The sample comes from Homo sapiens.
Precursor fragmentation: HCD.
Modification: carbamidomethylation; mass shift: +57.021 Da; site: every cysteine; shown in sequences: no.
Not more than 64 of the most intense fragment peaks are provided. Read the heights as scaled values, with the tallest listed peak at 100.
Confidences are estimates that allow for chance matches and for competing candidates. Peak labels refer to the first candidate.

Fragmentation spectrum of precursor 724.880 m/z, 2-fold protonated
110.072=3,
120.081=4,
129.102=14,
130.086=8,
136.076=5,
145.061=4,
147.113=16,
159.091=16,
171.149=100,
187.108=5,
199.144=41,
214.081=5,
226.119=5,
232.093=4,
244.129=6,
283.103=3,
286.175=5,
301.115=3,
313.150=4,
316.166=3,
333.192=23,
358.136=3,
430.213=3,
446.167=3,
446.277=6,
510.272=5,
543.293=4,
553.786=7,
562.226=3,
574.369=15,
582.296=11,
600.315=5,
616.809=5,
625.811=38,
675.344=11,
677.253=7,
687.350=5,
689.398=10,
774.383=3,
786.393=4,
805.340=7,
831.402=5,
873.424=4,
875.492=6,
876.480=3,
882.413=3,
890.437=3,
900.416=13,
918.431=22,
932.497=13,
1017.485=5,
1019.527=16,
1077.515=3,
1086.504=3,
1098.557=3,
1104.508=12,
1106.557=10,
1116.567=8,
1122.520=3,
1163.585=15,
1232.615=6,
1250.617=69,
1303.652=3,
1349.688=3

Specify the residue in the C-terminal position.
K (lysine).

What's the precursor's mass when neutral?
It comes to 1447.745 Da, via (m/z − 1.00728) × 2.

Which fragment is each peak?
y1-H2O = 129.102; y1-NH3 = 130.086; SG internal = 145.061; y1 = 147.113; immonium W = 159.091; a2 = 171.149; VS internal = 187.108; b2 = 199.144; SGS-H2O internal = 214.081; SGS internal = 232.093; DK internal = 244.129; b3 = 286.175; y2-NH3 = 316.166; y2 = 333.192; SGWD internal = 446.167; y3 = 446.277; y8^2+ = 510.272; WDKL internal = 543.293; y9^2+ = 553.786; y4 = 574.369; y10^2+ = 582.296; y11-H2O^2+ = 616.809; y11^2+ = 625.811; y12^2+ = 675.344; y5 = 689.398; y7 = 932.497; y8 = 1019.527; b11-H2O = 1098.557; y9 = 1106.557; b11 = 1116.567; y10 = 1163.585; y11-H2O = 1232.615; y11 = 1250.617; y12 = 1349.688

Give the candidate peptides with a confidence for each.
VVSGSSGWDKLWK - 99%

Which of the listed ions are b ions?
b2, b3 and b11.